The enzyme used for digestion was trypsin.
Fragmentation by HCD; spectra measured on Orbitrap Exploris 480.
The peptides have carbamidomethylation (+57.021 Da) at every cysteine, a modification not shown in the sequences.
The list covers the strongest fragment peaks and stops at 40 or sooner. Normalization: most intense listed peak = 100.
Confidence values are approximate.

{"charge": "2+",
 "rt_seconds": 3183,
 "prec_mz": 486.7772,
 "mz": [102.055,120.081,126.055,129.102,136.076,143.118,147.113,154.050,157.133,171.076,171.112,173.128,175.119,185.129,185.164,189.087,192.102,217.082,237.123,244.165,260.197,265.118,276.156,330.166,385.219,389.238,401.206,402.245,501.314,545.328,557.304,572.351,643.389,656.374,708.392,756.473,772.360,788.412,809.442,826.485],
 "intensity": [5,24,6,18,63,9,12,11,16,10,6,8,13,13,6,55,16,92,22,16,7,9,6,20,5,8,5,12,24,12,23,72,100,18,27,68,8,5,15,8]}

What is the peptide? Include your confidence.
  SELAAVNIR (99%)

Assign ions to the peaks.
imm E 102.055, internal-AV-CO 143.118, internal-LA-CO 157.133, internal-AV 171.112, y1 175.119, internal-LA 185.129, a2 189.087, b2 217.082, b3 330.166, y3-NH3 385.219, b4 401.206, y3 402.245, y4 501.314, y5 572.351, y6 643.389, y7 756.473

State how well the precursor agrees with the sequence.
Computed m/z 486.7773, giving -0.2 ppm error.

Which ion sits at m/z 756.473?
m/z 756.473 corresponds to y7, i.e. the last 7 residues (LAAVNIR), charge 1+.